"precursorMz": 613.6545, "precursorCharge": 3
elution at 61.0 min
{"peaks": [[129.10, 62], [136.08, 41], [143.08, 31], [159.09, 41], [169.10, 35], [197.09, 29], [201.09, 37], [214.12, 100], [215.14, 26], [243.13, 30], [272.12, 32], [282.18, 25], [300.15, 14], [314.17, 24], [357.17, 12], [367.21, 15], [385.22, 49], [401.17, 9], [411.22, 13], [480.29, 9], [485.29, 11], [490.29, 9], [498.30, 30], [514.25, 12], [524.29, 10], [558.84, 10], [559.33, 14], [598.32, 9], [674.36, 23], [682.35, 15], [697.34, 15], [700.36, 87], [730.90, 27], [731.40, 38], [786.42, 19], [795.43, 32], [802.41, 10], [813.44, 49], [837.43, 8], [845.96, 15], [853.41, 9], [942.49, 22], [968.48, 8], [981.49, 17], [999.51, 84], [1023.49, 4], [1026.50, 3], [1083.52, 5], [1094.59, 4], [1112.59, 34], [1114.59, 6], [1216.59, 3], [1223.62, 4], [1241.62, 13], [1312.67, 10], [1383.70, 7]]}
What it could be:
1) VNLEAAELGEISDIHTK 0.99
Mods: none | Elemental formula: C79H131N21O29 | Precursor mass error: -0.3 ppm | Intensity explained: 68% | Bond coverage: 11 of 16 | Protein: Serine/threonine-protein kinase TBK1 (Tbk1, Q9WUN2) | Position in protein: 488-504 | Taxon: Mus musculus | Residues whose order the peaks leave open: V1-N2, L3-E4, S12-D13, H15-K17
Fragment matches:
214.12  b2+
700.36  y6+
999.51  y9+
129.10  y1-H2O+
813.44  y7+
385.22  y3+
201.09  internal EA
1112.59  y10+
795.43  y7-H2O+
272.12  internal EAA
143.08  internal AA
498.30  y4+
243.13  internal LE
197.09  b2-NH3+
215.14  internal LE-CO
314.17  internal LEA
942.49  y8+
981.49  y9-H2O+
682.35  y6-H2O+
367.21  y3-H2O+
300.15  internal ELG
1241.62  y11+
1312.67  y12+
401.17  internal EAAE
480.29  y4-H2O+
598.32  b6+
1383.70  y13+
1223.62  y11-H2O+
1094.59  y10-H2O+
1026.50  b10+

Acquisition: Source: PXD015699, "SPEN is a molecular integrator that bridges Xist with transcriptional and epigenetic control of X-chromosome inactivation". The sample was taken from Mus musculus. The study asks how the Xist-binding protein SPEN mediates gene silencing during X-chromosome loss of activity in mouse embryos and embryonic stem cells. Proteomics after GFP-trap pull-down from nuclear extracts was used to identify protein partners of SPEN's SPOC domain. The sample: material: nuclear extract; extract: GFP-trap immunoprecipitate. Peptides were generated by digestion with trypsin. Instrument used: Q Exactive HF-X. Fragmentation used: HCD.